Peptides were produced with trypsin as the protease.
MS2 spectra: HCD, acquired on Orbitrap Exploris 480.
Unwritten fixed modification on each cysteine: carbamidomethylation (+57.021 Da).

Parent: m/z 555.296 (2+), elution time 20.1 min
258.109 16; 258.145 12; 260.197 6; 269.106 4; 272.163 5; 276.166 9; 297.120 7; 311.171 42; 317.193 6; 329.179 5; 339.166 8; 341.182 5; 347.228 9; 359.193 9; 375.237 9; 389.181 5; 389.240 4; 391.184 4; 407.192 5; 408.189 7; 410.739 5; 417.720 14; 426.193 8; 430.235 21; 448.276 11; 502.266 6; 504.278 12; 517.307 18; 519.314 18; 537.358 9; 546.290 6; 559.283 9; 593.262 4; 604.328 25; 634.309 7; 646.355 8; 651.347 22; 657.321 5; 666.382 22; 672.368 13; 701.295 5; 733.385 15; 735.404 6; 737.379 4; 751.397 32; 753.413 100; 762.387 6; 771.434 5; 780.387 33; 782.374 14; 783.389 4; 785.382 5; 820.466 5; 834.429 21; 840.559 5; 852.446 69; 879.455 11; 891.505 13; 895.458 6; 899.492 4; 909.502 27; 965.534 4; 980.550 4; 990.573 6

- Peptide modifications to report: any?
  No, there is none to report.

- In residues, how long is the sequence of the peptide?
  11 residues long.

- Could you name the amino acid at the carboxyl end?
  K = lysine.

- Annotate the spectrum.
  b3 (258.109), b4-18 (339.166), y3 (347.228), internal-SFAT (407.192), b5-18 (426.193), y4 (448.276), y5 (519.314), prec-18^2 (546.290), y6 (666.382), y7-18 (735.404), y7 (753.413), y9 (909.502), y10 (980.550)

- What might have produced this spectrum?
  - EAGVSFATLSK, very strong